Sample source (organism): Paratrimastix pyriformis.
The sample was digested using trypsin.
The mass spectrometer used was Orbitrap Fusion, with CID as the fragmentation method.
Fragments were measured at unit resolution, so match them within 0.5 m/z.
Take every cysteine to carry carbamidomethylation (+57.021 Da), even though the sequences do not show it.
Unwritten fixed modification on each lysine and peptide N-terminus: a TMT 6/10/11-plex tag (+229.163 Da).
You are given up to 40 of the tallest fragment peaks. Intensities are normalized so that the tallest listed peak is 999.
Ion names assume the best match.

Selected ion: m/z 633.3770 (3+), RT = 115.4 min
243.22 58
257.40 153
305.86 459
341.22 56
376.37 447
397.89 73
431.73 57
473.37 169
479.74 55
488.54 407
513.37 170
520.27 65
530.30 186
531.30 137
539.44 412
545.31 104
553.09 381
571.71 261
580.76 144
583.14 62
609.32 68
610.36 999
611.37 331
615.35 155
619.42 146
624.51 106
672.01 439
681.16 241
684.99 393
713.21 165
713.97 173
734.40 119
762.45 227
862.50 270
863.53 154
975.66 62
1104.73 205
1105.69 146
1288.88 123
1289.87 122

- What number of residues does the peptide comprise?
  12 amino acid residues.

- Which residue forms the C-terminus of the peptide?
  Lysine (K).

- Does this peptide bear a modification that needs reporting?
  None to report.

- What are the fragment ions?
  376.37: y1 +K, 513.37: y2 +H, 257.40: y2^2+, 610.36: y3 +P, 305.86: y3^2+, 341.22: y4^2+ +A, 397.89: y5^2+ +L, 583.14: y8^2+ +QLE, 619.42: b3 +YLI, 734.40: b4 +D, 862.50: b5 +Q, 431.73: b5^2+, 975.66: b6 +L, 488.54: b6^2+, 1104.73: b7 +E, 553.09: b7^2+, 609.32: b8^2+ +L, 1288.88: b9 +A, 611.37: y3 isotope, 863.53: b5 isotope, 1105.69: b7 isotope, 1289.87: b9 isotope

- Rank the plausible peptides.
  YLIDQLELAPHK
P(correct): 99%

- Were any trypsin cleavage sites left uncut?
  Missed sites: 0.

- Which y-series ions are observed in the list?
  y1, y2, y3, y4, y5 and y8.